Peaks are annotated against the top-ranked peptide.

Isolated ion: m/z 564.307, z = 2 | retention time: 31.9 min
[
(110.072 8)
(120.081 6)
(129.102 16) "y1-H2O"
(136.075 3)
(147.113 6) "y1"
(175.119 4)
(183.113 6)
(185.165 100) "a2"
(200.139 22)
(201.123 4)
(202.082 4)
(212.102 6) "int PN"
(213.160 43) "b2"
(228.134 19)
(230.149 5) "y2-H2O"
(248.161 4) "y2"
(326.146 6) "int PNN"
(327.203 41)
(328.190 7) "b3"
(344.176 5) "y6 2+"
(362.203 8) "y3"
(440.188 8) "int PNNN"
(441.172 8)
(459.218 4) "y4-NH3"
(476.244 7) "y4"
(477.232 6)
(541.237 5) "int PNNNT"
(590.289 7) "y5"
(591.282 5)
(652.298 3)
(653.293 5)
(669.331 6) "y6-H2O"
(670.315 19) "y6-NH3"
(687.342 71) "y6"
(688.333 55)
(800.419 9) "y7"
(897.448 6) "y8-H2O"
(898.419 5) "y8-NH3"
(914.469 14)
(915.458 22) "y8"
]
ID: VIN(deam)LPNNNTK, probability 0.98
Modifications: deamidation on N3
Molecular formula: C48H82N14O17
Monoisotopic mass: 1126.5982 Da
Intensity explained: 64%
Bond coverage: 8 of 9
Organism: Homo sapiens
Precursor neutral mass: 1126.599 Da

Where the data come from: The sample comes from Homo sapiens. Ions fragmented via HCD.